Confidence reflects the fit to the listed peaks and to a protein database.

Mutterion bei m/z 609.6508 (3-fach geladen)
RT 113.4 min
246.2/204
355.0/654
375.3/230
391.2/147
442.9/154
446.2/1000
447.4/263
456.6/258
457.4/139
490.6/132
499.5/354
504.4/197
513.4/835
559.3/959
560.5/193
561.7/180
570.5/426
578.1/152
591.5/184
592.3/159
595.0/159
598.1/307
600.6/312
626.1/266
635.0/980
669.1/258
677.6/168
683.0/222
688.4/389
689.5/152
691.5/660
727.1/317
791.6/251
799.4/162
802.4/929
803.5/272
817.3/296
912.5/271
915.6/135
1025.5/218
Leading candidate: GHDKVFDILNEIAEAR, confident, 99%
Chemical formula: C80H127N23O26; Calculated mass: 1825.9323 Da; Intensity explained: 71%; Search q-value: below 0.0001; From protein: Riboflavin biosynthesis protein (ribF, A0A0H3K8A3); Observed mass: 1825.931 Da
Marked peaks:
246.2: y2
375.3: y3
446.2: y4
559.3: y5
688.4: y6
802.4: y7
915.6: y8
817.3: y14^2
799.4: b7
912.5: b8
456.6: b8^2
1025.5: b9
513.4: b9^2
570.5: b10^2
635.0: b11^2
691.5: b12^2
727.1: b13^2
791.6: b14^2
504.4: b9-18^2
447.4: y4+i
560.5: y5+i
689.5: y6+i
803.5: y7+i

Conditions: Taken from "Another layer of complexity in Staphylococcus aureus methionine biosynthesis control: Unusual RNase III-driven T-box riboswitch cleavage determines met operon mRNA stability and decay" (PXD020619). Taxon: Staphylococcus aureus subsp. aureus str. Newman. Experimental condition: strain: Newman; material: cells; medium: chemically defined medium without methionine; treatment: methionine addition after methionine deprivation; dose: 10 mM methionine; time: 240 min after methionine addition; method: Orbitrap Elite, label-free. Cleaved with trypsin. Fragmented using CID. Expect fragment mass errors of up to 0.5 m/z.